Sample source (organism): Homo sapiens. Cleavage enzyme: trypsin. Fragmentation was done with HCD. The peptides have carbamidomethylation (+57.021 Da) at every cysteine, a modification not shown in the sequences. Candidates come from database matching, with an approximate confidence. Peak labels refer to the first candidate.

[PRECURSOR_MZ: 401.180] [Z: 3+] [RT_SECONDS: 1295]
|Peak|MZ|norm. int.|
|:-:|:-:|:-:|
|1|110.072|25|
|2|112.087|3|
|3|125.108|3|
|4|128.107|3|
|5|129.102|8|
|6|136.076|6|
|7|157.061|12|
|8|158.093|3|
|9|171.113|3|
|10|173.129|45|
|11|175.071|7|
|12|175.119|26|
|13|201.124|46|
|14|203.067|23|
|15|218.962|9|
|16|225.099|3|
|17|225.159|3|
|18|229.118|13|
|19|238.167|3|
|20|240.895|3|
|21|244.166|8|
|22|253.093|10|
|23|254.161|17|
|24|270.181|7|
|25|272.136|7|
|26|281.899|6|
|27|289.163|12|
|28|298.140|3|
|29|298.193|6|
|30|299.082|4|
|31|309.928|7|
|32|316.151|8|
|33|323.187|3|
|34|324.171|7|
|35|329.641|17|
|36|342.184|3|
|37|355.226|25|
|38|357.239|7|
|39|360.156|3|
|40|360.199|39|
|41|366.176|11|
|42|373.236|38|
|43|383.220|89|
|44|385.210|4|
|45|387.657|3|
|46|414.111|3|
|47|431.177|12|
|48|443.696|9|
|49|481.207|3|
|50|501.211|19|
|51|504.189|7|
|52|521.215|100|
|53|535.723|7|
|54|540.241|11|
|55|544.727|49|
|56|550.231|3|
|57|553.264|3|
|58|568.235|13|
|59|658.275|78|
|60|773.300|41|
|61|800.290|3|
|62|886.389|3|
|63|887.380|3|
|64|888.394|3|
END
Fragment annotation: 110.072: Imm-H, 112.087: Imm-R-NH3, 158.093: y1-NH3, 173.129: a2, 175.071: internal SD-CO, 175.119: y1, 201.124: b2, 203.067: internal SD, 225.099: internal DH-CO, 229.118: internal DL, 253.093: internal DH, 272.136: y2-H2O, 298.140: b3-H2O, 316.151: b3, 329.641: y5++, 366.176: internal LDH, 431.177: internal SDLD, 443.696: y7++, 481.207: internal DLDH, 501.211: y8++, 504.189: y4-NH3, 521.215: y4, 535.723: y9-H2O++, 544.727: y9++, 658.275: y5, 773.300: y6, 886.389: y7
Best hit: ISDLDHCAN(+0.98)R
Assignment confidence: 0.99
Also possible: -
Calculated monoisotopic mass: 1200.5193 Da; Protein match: Tryptophan 5-hydroxylase 1 (TPH1, P17752); Stretches of unproven order: C7-N9